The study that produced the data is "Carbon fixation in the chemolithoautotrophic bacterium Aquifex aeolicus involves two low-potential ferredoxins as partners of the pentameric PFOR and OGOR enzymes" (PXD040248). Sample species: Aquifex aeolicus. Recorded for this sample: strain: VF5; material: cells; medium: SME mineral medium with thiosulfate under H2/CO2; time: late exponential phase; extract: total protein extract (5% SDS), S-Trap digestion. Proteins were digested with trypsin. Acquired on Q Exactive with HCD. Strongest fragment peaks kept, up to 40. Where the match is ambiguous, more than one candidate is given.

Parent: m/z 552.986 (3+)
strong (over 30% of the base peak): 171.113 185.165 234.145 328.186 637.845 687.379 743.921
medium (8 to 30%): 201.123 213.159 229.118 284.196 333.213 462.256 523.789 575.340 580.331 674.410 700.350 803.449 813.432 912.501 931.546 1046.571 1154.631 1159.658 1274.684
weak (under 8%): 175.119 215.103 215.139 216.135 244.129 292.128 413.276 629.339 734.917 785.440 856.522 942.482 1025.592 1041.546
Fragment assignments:
- 743.92: y13 2+
- 171.11: b2
- 637.85: y11 2+
- 687.38: y12 2+
- 185.17: VL-CO internal
- 234.15: y2
- 328.19: LVD internal
- 1046.57: y9
- 213.16: VL internal
- 803.45: y7
- 1274.68: y11
- 575.34: y5
- 201.12: DI-CO internal
- 333.21: y3
- 462.26: y4
- 931.55: y8
- 284.20: b3
- 674.41: y6
- 580.33: y10 2+
- 229.12: DI internal
- 523.79: y9 2+
- 1159.66: y10
- 216.14: y2-H2O
- 244.13: DK internal
- 785.44: y7-H2O
- 734.92: y13-H2O 2+
- 215.10: VD internal
Top hit: AVLVDIDKEVIEVSK, 99%
PTMs: none
Matched intensity: 88%
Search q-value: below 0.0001
Order not shown by the fragments: A1-V2, S14-K15